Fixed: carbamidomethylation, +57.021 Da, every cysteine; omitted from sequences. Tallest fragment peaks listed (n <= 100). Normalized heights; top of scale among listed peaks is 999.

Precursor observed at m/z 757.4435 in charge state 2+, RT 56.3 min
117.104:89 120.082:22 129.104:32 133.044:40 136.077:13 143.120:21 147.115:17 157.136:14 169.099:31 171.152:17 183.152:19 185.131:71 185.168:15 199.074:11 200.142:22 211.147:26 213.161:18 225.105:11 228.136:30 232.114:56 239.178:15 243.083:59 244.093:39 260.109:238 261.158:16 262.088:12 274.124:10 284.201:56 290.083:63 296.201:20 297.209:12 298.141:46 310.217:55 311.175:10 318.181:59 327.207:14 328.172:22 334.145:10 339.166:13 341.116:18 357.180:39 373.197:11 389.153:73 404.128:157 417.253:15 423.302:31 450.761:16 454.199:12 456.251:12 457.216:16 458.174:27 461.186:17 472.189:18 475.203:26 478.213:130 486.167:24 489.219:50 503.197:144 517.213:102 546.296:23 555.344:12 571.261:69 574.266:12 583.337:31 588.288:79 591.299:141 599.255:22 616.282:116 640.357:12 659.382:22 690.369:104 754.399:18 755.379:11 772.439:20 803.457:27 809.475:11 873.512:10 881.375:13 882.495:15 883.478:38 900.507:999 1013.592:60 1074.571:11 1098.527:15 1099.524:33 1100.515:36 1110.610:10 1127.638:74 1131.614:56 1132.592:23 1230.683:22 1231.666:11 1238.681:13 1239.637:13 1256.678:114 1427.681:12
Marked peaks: 129.10 is y1-H2O, 147.12 is y1, 157.14 is a2, 185.13 is b2, 284.20 is b3, 318.18 is y3, 417.25 is y4, 546.30 is y5, 659.38 is y6, 873.51 is y8, 1131.61 is y11, 1230.68 is y12
Candidate: LAVVGSNTIIEVNGK (probable, 90%)
Mods: none; Chemical formula: C66H116N18O22; Monoisotopic mass: 1512.8512 Da; Precursor error: +14.1 ppm; Explained intensity: 9%; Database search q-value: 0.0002; Source protein: Septin-7 (SEPTIN7, Q16181); Residues: 246-260; Protein's organism: Homo sapiens; Peptide ends: one end was not made by the enzyme; Residues whose order the peaks leave open: L1-A2, G5-N7, T8-I9, N13-G14

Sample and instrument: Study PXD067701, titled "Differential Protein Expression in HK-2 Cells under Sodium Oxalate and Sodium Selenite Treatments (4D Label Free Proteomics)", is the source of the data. Derived from Homo sapiens. Recorded for this sample: strain: HK-2; material: cells. Digestion protease: trypsin. Instrument: Q Exactive (fragmentation by HCD).